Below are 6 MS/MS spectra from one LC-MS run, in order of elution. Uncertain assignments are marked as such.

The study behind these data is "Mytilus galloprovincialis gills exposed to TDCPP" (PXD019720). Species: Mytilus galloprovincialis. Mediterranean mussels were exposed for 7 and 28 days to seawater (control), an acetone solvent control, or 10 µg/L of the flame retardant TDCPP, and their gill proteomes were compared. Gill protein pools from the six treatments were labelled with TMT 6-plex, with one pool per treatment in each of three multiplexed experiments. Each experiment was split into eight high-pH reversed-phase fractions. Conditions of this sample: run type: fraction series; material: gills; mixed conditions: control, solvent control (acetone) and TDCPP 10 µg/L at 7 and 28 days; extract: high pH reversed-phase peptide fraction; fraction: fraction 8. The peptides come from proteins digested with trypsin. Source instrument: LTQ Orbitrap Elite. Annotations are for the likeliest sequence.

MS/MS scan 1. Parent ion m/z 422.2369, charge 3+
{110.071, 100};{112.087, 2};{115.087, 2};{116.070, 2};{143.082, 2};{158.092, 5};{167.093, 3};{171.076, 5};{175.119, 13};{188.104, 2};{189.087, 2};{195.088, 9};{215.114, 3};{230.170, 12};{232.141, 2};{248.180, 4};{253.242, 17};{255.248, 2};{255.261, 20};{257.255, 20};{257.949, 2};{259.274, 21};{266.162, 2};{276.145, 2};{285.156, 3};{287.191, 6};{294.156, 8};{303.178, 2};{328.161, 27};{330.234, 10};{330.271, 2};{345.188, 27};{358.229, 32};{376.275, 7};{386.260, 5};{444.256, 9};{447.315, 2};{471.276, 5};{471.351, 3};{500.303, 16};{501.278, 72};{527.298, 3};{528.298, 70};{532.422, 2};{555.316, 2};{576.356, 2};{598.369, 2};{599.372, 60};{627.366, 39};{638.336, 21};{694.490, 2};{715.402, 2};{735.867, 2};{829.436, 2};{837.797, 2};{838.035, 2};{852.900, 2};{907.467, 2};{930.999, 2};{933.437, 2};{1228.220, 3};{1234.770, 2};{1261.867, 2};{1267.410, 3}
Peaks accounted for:
175.12: y1
232.14: y2
345.19: y3
444.26: y4
501.28: y5
638.34: y6
907.47: y9
287.19: b1
358.23: b2
471.28: b3
528.30: b4
627.37: b5
158.09: y1-NH3
215.11: y2-NH3
328.16: y3-NH3
330.23: a2
500.30: a4
599.37: a5
143.08: internal P[Oxidation]G-CO
167.09: internal HG-CO
171.08: internal P[Oxidation]G
195.09: internal HG
294.16: internal GVH
110.07: H immonium
112.09: R-NH3 immonium
230.17: intact tag
What it could be:
#1 [TMT6plex]-GAP[Oxidation]GVHGVP[Oxidation]GR: good
Theoretical neutral mass: 1263.6887 Da
Precursor mass error: +0.2 ppm

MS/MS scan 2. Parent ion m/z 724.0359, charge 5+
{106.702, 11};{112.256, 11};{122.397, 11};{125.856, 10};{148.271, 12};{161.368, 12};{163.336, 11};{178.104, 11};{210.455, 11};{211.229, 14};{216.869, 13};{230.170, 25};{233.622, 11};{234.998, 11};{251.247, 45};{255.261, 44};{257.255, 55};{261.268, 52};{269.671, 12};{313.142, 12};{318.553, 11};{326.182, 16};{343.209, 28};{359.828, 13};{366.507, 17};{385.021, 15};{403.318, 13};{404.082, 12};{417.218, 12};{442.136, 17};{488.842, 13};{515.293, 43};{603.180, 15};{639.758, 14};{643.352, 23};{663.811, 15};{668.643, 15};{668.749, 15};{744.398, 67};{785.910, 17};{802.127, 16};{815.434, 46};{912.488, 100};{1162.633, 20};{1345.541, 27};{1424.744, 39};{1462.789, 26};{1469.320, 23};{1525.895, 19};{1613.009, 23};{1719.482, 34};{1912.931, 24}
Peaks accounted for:
343.21: y3
515.29: y5
643.35: y6
744.40: y7
815.43: y8
912.49: y9
1424.74: y15
326.18: y3-NH3
230.17: intact tag
What it could be:
#1 [TMT6plex]-K[TMT6plex]SNILDK[TMT6plex]PIHK[TMT6plex]PTAAATPATQATPAR via the M+1 peak: good
Theoretical neutral mass: 3614.1443 Da

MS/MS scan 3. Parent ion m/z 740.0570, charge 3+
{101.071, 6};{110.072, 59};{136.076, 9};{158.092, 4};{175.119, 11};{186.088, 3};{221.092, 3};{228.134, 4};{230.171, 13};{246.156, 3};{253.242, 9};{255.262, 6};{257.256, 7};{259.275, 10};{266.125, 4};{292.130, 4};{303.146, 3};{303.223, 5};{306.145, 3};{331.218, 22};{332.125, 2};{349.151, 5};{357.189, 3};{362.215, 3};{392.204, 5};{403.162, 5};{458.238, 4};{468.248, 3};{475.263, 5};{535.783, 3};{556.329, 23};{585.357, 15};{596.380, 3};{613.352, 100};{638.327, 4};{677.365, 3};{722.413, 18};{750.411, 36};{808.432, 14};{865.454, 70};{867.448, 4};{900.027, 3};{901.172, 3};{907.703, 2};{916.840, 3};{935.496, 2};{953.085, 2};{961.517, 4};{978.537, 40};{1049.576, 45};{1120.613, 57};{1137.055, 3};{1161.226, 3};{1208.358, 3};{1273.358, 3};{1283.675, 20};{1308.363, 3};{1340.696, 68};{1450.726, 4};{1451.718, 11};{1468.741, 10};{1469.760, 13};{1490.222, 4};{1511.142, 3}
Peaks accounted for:
175.12: y1
246.16: y2
475.26: y4
638.33: y5
808.43: y7
865.45: y8
978.54: y9
1049.58: y10
1120.61: y11
1283.68: y12
1340.70: y13
331.22: b1
556.33: b4
613.35: b5
750.41: b6
935.50: b8
468.25: b8^2
677.37: b12^2
158.09: y1-NH3
357.19: y3-NH3
458.24: y4-NH3
961.52: y9-NH3
1451.72: y14-NH3
1450.73: b14-NH3
303.22: a1
585.36: a5
722.41: a6
186.09: internal QG
221.09: internal GY
228.13: internal LGG
266.13: internal HQ
292.13: internal GYA
306.15: internal YAA
349.15: internal QGY
101.07: Q immonium
110.07: H immonium
136.08: Y immonium
230.17: intact tag
What it could be:
#1 [TMT6plex]-TPAGGHQGYAALGGLYTQAR: firm
Theoretical neutral mass: 2217.1494 Da
Precursor mass error: -0.1 ppm

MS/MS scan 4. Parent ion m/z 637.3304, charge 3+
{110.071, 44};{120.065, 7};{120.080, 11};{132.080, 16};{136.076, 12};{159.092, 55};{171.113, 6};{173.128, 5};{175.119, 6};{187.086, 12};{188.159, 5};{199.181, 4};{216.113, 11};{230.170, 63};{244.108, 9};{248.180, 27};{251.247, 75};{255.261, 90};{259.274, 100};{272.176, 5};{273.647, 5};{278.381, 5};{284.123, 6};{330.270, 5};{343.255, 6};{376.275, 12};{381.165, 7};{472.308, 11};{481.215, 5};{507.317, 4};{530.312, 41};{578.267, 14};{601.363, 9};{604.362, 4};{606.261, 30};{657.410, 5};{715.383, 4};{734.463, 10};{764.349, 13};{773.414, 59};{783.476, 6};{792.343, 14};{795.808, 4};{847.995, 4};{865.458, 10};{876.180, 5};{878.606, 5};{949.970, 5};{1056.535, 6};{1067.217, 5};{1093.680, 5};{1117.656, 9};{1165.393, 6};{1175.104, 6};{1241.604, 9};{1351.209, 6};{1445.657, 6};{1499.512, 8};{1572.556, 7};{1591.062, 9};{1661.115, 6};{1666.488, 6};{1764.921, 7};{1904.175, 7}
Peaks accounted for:
120.07: y1
244.11: b2
601.36: b3
773.41: b5
1056.54: b8
1241.60: b10
216.11: a2
284.12: internal PGE
381.17: internal GHW
530.31: internal K[TMT6plex]GD
606.26: internal PGEQGH
110.07: H immonium
159.09: W immonium
230.17: intact tag
What it could be:
#1 GWK[TMT6plex]GDPGEQGHWIIT: tentative

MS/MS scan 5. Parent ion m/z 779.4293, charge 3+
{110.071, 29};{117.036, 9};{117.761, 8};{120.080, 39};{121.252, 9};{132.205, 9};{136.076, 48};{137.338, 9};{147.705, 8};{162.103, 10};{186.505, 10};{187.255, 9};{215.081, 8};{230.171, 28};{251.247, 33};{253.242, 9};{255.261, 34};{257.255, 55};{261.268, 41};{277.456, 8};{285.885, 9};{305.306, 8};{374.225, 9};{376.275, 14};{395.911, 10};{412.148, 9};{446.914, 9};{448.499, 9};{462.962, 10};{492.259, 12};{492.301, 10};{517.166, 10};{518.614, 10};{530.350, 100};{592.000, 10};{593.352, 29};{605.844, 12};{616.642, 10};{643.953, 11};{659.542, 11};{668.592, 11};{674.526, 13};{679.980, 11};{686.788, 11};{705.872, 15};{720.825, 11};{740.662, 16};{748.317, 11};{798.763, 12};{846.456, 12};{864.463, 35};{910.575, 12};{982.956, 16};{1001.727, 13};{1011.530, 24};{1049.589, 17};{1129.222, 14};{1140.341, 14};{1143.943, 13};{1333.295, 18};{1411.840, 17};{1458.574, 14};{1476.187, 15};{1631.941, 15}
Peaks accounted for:
376.28: y1
530.35: y3
1049.59: y8
492.30: b2
593.35: b3
864.46: b6
1011.53: b7
846.46: b6-H2O
110.07: H immonium
120.08: F immonium
136.08: Y immonium
230.17: intact tag
What it could be:
#1 [TMT6plex]-VYTPSSFYIPN[Deamidated]GLHPGK[TMT6plex]: tentative

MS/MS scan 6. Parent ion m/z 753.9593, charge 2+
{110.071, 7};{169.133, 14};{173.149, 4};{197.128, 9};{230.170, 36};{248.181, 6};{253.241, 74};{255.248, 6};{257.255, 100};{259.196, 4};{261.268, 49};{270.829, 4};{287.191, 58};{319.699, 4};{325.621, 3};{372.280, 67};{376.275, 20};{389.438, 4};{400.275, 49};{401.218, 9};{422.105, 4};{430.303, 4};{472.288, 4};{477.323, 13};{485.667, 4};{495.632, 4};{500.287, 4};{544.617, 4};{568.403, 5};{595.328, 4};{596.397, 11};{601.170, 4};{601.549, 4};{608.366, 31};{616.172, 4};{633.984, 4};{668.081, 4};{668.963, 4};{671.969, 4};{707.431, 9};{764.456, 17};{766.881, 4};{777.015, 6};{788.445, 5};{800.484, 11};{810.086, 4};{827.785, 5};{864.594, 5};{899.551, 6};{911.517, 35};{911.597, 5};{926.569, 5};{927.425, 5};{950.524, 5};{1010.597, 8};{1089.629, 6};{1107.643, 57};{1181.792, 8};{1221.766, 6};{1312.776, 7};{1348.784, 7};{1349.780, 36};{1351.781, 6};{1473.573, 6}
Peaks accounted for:
376.28: y1
477.32: y2
608.37: y3
707.43: y4
764.46: y5
911.52: y6
1010.60: y7
1107.64: y8
287.19: b1
400.28: b2
596.40: b4
800.48: b6
899.55: b7
1089.63: y8-H2O
259.20: a1
372.28: a2
568.40: a4
169.13: internal PV-CO
197.13: internal PV
401.22: internal PVFG
500.29: internal PVFGV
230.17: intact tag
What it could be:
#1 [TMT6plex]-GIPVFGVMTK[TMT6plex]: fair